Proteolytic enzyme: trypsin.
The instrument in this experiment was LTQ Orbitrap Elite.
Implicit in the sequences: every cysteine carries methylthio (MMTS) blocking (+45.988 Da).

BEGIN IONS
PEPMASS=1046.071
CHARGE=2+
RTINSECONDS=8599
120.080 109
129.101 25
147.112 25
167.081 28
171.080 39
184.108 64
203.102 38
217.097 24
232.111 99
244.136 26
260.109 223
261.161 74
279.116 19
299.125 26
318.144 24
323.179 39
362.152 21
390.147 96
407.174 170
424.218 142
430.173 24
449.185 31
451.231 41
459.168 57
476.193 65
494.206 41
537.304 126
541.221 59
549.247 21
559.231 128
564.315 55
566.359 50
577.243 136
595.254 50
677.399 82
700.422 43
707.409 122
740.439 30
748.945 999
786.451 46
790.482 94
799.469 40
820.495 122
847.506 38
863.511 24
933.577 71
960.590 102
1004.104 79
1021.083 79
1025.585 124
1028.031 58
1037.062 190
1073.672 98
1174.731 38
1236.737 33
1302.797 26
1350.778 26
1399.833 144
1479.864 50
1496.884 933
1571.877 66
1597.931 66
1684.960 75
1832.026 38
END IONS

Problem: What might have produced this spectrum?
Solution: QMFSTPPQQLILGIIYNK
Confidence: 0.99

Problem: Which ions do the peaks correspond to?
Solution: 147.112 (y1), 424.218 (y3), 537.304 (y4), 707.409 (y6), 820.495 (y7), 933.577 (y8), 1174.731 (y10), 1399.833 (y12), 700.422 (y12^2), 1496.884 (y13), 748.945 (y13^2), 1597.931 (y14), 799.469 (y14^2), 1684.960 (y15), 1832.026 (y16), 260.109 (b2), 407.174 (b3), 494.206 (b4), 595.254 (b5), 129.101 (y1-H2O), 1479.864 (y13-NH3), 740.439 (y13-NH3^2), 390.147 (b3-NH3), 476.193 (b4-H2O), 577.243 (b5-H2O), 232.111 (a2), 1037.062 (prec-H2O^2), 279.116 (int(MF)), 451.231 (int(PPQQ)), 564.315 (int(PPQQL)), 677.399 (int(PPQQLI)), 120.080 (F immonium)